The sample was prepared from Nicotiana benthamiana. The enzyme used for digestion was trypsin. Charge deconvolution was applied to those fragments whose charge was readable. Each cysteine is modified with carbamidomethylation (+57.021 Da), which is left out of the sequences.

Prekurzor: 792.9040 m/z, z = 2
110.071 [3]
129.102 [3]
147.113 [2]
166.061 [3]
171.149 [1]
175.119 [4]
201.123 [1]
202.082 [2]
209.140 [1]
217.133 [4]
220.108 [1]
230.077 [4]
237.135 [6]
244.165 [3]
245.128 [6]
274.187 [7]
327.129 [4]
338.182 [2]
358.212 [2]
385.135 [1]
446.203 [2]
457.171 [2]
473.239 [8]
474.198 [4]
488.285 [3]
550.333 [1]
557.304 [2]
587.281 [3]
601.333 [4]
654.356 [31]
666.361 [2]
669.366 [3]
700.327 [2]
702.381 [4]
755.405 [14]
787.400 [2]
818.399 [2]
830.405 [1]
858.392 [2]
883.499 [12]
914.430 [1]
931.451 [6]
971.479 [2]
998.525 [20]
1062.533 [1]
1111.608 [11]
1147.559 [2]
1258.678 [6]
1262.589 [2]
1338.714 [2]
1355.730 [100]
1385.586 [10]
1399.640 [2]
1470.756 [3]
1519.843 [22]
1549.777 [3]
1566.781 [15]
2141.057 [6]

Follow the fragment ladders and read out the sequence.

Given a precursor m/z of 792.9040 and a charge of 2+, the neutral mass equals 1583.793 Da.

From the C-terminus, the y series, with water plus one proton (19.018) as its origin:
y1 175.119: +156.101 = R
y2 274.187: +99.068 = V
y(n) 557.304: +283.117 = tentatively P + W, order unknown
y(n) 654.356: +97.052 = P
y(n) 755.405: +101.049 = T
y(n) 883.499: +128.094 = K
y(n) 998.525: +115.026 = D
y(n) 1111.608: +113.083 = L/I
y(n) 1258.678: +147.070 = F
y(n) 1355.730: +97.052 = P
y(n) 1470.756: +115.026 = D
Interval from the last y ion to the full peptide (MH+): 114.04 = N

b series | from N-terminus | start H+ (1.007):
b2 230.077: +229.070 = tentatively D + N, order unknown
b3 327.129: +97.052 = P
b4 474.198: +147.069 = F
b5 587.281: +113.083 = L/I
b7 830.405: +243.124 = tentatively D + K, or R + S, order unknown
b8 931.451: +101.046 = T

Sequence with mass gaps: NDPFLDKTP<gap 283.117>VR. L is written for L/I.

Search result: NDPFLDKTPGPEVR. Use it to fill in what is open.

283.117: GPE, 283.117 by calculation
Its calculated mass is 1583.794 Da, and the precursor gives 1583.793.

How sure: 99%
Assignments: y1 = 175.119, a2 = 202.082, int. PF-CO = 217.133, b2 = 230.077, int. PF = 245.128, y2 = 274.187, b3 = 327.129, int. PFL = 358.212, a4 = 446.203, b4-NH3 = 457.171, int. DPFL = 473.239, b4 = 474.198, y5 = 557.304, b5 = 587.281, int. PFLDK = 601.333, y6 = 654.356, y12-H2O^2 = 669.366, int. PFLDKT = 702.381, y7 = 755.405, b7 = 830.405, y8 = 883.499, b8-NH3 = 914.430, b8 = 931.451, y9 = 998.525, y10 = 1111.608, y11 = 1258.678, y12-NH3 = 1338.714, y12 = 1355.730, y13 = 1470.756